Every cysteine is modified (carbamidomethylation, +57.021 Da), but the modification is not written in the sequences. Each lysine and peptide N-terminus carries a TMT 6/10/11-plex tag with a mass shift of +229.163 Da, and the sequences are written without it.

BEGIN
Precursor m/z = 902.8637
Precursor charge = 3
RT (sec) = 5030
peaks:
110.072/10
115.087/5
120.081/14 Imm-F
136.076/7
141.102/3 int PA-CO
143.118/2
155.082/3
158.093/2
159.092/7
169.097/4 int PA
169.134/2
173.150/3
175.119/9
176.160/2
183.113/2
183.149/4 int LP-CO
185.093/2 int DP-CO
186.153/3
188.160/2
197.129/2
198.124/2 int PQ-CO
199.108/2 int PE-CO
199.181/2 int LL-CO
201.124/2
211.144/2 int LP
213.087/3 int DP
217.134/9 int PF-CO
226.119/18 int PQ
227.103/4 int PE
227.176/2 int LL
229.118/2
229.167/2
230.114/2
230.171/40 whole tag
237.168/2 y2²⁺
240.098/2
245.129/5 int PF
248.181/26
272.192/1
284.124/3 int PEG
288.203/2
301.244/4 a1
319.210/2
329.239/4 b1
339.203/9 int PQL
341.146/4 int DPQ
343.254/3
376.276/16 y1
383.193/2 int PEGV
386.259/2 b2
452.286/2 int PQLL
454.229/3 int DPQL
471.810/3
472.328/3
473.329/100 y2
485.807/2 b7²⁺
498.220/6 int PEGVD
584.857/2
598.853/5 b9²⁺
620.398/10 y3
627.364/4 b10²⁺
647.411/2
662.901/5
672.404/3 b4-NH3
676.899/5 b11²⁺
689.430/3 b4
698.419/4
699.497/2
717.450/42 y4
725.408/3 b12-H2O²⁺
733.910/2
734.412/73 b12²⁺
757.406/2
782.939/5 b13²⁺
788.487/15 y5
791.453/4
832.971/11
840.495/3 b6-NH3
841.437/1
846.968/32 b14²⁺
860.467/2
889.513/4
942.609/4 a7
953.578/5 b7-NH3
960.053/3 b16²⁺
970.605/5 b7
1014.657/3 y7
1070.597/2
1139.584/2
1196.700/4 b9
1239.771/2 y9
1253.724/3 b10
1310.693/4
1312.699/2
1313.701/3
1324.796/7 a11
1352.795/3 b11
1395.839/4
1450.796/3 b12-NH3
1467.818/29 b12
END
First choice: VGFRPALPEGVDPQLLAPFPK
ID confidence: 0.99
Elemental formula: C123[13C]8H206N28[15N]2O31; Theoretical neutral mass: 2705.5674 Da; Error: +0.7 ppm; Bonds covered: 15 of 20; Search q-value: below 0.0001; Taxon: Synechococcus elongatus; Order not shown by the fragments: F3-R4, P5-L7, P8-E9

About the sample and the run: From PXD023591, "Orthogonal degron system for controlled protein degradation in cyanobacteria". The sample material stems from Synechococcus elongatus PCC 7942 = FACHB-805. The study installs and optimizes an orthogonal degron system for inducible, controlled protein degradation in the cyanobacterium Synechococcus elongatus PCC 7942. Proteome-wide effects were assessed by TMT-labelled quantitative proteomics comparing uninduced cultures with cultures induced for 2 h and 4 h, three replicates each, all multiplexed in one run. Recorded for this sample: strain: PCC 7942; method: TMT labelling, nanoLC-MS/MS Q Exactive HF-X, HCD DDA; mixed conditions: uninduced, 2 h induced, 4 h induced degron system (3 replicates each). Digestion protease: trypsin.